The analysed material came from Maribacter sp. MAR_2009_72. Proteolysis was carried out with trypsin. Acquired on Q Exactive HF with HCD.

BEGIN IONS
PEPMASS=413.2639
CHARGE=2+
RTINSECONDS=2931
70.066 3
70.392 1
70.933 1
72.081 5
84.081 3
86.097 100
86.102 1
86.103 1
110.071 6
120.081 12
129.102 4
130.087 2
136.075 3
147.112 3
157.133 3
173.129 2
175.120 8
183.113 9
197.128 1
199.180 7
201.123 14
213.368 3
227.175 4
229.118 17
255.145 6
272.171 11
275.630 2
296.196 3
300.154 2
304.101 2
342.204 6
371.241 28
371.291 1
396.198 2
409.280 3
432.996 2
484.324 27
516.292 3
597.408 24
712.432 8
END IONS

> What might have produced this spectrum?
* LDLIVPR (99%)

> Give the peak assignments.
70.066 imm. P, 72.081 imm. V, 86.097 imm. L/I, 175.120 y1, 197.128 int VP, 199.180 int LI-CO, 201.123 a2, 227.175 int LI, 229.118 b2, 255.145 y2-NH3, 272.171 y2, 342.204 b3, 371.241 y3, 484.324 y4, 597.408 y5, 712.432 y6

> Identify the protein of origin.
Gamma-glutamyl phosphate reductase (proA, A0A1H4JUF7, Maribacter dokdonensis), residues 177 to 183; it is shared, with other genes numbering 1.

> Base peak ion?
Ion imm. L/I is the peak at m/z 86.097: the immonium ion of leucine or isoleucine.